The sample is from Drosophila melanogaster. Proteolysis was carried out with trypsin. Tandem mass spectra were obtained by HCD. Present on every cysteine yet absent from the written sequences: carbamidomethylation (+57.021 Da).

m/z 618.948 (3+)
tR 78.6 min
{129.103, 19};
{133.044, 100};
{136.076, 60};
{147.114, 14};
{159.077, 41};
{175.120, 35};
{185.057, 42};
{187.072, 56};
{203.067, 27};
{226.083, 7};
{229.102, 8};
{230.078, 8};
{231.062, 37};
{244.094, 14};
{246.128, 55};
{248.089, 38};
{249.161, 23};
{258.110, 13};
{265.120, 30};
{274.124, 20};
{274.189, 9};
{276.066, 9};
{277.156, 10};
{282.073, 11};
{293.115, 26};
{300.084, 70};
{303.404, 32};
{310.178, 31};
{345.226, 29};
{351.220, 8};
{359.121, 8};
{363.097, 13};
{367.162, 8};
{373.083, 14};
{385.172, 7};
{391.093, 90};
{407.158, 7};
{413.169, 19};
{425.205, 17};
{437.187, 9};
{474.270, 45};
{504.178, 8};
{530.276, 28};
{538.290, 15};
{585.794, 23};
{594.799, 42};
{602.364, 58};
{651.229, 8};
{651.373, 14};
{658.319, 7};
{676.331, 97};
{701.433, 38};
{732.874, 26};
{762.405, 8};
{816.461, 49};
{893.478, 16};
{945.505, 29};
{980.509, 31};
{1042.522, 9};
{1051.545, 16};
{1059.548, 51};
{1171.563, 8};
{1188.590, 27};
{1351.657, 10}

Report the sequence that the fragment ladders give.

The precursor at m/z 618.948 with charge 3+ has a neutral mass of 1853.822 Da.

y series, C-terminal residue first, counted from water plus a proton (19.018):
y1 175.120: +156.102 = R
y2 274.189: +99.069 = V
y3 345.226: +71.037 = A
y4 474.270: +129.044 = E
y5 602.364: +128.094 = K
y6 701.433: +99.069 = V
y7 816.461: +115.028 = D
y8 945.505: +129.044 = E
y9 1059.548: +114.043 = N
y10 1188.590: +129.042 = E
y11 1351.657: +163.067 = Y
Last y ion to whole peptide (MH+): 503.17 = an unassigned stretch

b ladder, read from the N-terminal end, beginning with a proton (1.007):
b2 231.062: +230.055 = a gap consistent with D + D
b3 391.093: +160.031 = C(+57.02)
b4 504.178: +113.085 = L/I

That gives {230.055}CLYENEDVKEAVR; these steps do not settle the rest. Mass does not tell L from I, so L stands for either.

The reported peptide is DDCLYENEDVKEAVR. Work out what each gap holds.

230.055: DD, 230.054 by calculation
Calculated mass 1853.810 Da; observed 1853.822 Da.

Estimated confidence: 0.99
Marked peaks: {"133.044": "imm. C(cam)", "136.076": "imm. Y", "175.120": "y_1", "203.067": "a_2", "226.083": "int(EN-H2O)", "231.062": "b_2", "244.094": "int(EN)", "246.128": "int(CL-CO)", "249.161": "int(LY-CO)", "265.120": "int(YE-CO)", "274.124": "int(CL)", "274.189": "y_2", "276.066": "int(DC)", "277.156": "int(LY)", "293.115": "int(YE)", "345.226": "y_3", "351.220": "y_6++", "359.121": "int(NED)", "363.097": "a_3", "373.083": "b_3-H2O", "391.093": "b_3", "407.158": "int(YEN)", "437.187": "int(CLY)", "474.270": "y_4", "504.178": "b_4", "530.276": "y_9++", "585.794": "y_10-H2O++", "594.799": "y_10++", "602.364": "y_5", "676.331": "y_11++", "701.433": "y_6", "732.874": "y_12++", "816.461": "y_7", "945.505": "y_8", "1042.522": "y_9-NH3", "1059.548": "y_9", "1171.563": "y_10-NH3", "1188.590": "y_10", "1351.657": "y_11"}
Probable second peptide in the scan: DAASNQLIDYK (2+), giving y_1 147.114, b_2 187.072, b_3 258.110, y_2 310.178, y_3 425.205, y_4 538.290, y_5 651.373, y_7 893.478, y_8 980.509, y_9 1051.545